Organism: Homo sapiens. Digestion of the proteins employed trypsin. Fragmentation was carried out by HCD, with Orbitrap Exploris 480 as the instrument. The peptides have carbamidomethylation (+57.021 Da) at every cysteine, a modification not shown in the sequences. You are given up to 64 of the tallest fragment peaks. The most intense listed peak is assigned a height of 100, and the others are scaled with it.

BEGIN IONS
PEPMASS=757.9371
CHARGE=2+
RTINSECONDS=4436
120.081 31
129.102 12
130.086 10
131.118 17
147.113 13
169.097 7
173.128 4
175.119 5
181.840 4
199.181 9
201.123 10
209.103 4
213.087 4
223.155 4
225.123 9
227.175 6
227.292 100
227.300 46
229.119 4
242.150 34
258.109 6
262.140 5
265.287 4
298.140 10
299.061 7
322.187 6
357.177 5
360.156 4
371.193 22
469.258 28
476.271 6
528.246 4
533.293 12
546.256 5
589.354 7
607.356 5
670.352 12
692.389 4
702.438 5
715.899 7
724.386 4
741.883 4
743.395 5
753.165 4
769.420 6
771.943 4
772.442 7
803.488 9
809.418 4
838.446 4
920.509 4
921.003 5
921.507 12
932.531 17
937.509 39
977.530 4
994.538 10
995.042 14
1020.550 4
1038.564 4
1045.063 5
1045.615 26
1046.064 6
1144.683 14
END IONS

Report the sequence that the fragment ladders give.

The precursor appears at m/z 757.9371 with charge 2+; its neutral mass is 1513.860 Da.

The y-ion series, read from the C-terminus, with a start of 19.018 (water plus a proton):
y1 147.113: +128.095 = K
y? 476.271: +329.158 = an unresolved gap
y? 589.354: +113.083 = L/I
y? 702.438: +113.084 = L/I
y? 803.488: +101.050 = T
y? 932.531: +129.043 = E
y? 1045.615: +113.084 = L/I
y? 1144.683: +99.068 = V
Intact peptide (MH+) less the final y ion: 370.18 = an unresolved gap

Take a proton (1.007) as the start and read the b series from the N-terminus:
b2 242.150: +241.143 = possibly L/I + Q
b3 371.193: +129.043 = E

Putting the steps together: <gap 241.143>EVLETLL<gap 329.158>K. This is not a full sequence. L is written for L/I.

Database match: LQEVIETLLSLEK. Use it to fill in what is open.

241.143 = LQ (calculated 241.143)
329.158 = SLE (calculated 329.159)
Whole peptide: calculated 1513.860 Da, measured 1513.860.

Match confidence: 99%
Fragment assignments: 147.113 = y1; 476.271 = y4; 589.354 = y5; 702.438 = y6; 803.488 = y7; 932.531 = y8; 1045.615 = y9; 1144.683 = y10; 242.150 = b2; 371.193 = b3; 129.102 = y1-H2O; 130.086 = y1-NH3; 692.389 = y12-H2O++; 225.123 = b2-NH3; 357.177 = int QEV
Further peaks fit a co-eluting peptide: LLSHCLLVTLAAHLPAEFTPAVHASLDK, charge 4, m/z 756.91; its peaks: 227.175 = b2; 262.140 = y2; 533.293 = y5; 670.352 = y6; 724.386 = b6; 769.420 = y7; 937.509 = y9; 1038.564 = y10